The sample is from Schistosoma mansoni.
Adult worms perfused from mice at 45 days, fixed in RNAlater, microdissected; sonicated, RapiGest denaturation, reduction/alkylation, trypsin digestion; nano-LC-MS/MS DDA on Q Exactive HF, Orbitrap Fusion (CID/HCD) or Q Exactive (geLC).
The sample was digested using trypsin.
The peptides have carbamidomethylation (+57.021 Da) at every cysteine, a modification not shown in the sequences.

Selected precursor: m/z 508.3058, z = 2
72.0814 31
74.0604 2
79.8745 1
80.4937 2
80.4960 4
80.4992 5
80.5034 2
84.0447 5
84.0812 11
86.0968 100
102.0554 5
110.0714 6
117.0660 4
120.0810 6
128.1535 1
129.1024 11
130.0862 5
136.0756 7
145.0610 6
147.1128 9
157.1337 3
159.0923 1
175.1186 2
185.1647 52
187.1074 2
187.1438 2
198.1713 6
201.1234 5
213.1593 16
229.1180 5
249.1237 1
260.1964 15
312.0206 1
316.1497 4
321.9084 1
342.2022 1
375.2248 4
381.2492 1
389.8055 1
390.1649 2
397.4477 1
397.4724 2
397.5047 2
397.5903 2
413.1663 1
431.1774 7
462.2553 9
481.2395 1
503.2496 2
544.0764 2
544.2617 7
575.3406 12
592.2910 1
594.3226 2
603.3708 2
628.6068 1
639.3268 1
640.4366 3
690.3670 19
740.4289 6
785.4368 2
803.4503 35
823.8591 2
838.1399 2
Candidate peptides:
* LVIDISDLK: 99%
Modified residues: none; Calculated monoisotopic mass: 1014.5961 Da; Error: +0.9 ppm; Bond coverage: 7 of 8; Species: Schistosoma mansoni; Neutral mass: 1014.597 Da
Fragment annotation: 86.0968 (Imm-L/I), 185.1647 (a2), 803.4503 (y7), 72.0814 (Imm-V), 690.3670 (y6), 213.1593 (b2), 260.1964 (y2), 575.3406 (y5), 129.1024 (y1-H2O), 84.0812 (Imm-K-NH3), 462.2553 (y4), 147.1128 (y1), 431.1774 (internal DISD), 201.1234 (internal IS), 130.0862 (y1-NH3), 229.1180 (internal ID), 316.1497 (internal DIS), 375.2248 (y3), 785.4368 (y7-H2O), 342.2022 (internal IDI)